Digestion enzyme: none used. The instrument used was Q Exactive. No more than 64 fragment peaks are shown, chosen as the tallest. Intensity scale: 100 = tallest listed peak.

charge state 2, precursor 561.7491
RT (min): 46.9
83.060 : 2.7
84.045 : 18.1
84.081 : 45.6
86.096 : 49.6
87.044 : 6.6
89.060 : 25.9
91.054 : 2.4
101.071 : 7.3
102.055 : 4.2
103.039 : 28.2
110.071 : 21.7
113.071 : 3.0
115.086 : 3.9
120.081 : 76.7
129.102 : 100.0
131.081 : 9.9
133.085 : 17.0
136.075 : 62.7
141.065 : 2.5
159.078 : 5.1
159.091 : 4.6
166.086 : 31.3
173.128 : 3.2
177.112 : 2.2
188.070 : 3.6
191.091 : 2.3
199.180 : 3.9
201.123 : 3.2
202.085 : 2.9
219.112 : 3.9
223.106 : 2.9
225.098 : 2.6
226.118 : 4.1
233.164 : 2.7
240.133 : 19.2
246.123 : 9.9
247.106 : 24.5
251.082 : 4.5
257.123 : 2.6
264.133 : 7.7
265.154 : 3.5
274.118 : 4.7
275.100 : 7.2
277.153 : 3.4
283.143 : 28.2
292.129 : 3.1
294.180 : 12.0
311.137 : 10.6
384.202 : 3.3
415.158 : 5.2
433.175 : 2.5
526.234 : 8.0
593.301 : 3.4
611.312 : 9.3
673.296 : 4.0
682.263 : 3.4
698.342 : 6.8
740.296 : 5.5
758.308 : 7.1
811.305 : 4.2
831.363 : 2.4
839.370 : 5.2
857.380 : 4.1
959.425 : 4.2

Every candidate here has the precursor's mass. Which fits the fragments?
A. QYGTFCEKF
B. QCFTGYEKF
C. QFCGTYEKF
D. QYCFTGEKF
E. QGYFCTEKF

Option A: QYGTFCEKF. Counting the matched b and y ions gives 6 for A, 2 for B, 2 for C, 4 for D and 2 for E.

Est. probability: 99%
Identified fragments: 84.045 is E-H2O immonium | 84.081 is K-NH3 immonium | 101.071 is a1 | 102.055 is E immonium | 120.081 is F immonium | 136.075 is Y immonium | 166.086 is y1 | 264.133 is a2 | 274.118 is b2-H2O | 275.100 is b2-NH3 | 277.153 is y2-NH3 | 292.129 is b2 | 294.180 is y2 | 433.175 is b4-NH3 | 526.234 is y4 | 673.296 is y5 | 682.263 is b6-H2O | 811.305 is b7-H2O | 831.363 is y7